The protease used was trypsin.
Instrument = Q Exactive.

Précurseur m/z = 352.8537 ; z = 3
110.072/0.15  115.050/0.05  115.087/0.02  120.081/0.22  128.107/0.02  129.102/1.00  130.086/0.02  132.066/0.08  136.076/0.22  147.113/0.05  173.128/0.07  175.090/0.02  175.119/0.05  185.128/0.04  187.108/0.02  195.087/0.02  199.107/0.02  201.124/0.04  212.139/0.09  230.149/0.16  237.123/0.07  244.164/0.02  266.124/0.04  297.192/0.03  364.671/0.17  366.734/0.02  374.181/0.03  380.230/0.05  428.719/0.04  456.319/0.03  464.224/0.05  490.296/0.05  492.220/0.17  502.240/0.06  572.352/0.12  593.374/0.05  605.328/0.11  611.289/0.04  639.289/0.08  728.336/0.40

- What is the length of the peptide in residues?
  Number of residues: 10.

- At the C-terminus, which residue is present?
  The residue is alanine (A).

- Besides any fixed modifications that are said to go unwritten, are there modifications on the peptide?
  Modifications to report: none.

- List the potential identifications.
  1) VTKPEAGHFA, confident, 99%

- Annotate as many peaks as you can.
  - 237.123: y2
- 374.181: y3
- 502.240: y5
- 728.336: y7
- 364.671: y7++
- 428.719: y8++
- 201.124: b2
- 173.128: a2
- 266.124: int(AGH)
- 492.220: int(PEAGH)
- 639.289: int(PEAGHF)
- 110.072: Imm-H
- 120.081: Imm-F

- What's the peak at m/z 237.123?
  That peak, m/z 237.123, is y2: the last 2 residues (FA), charge 1+.

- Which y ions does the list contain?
  y2, y3, y5, y7 and y8.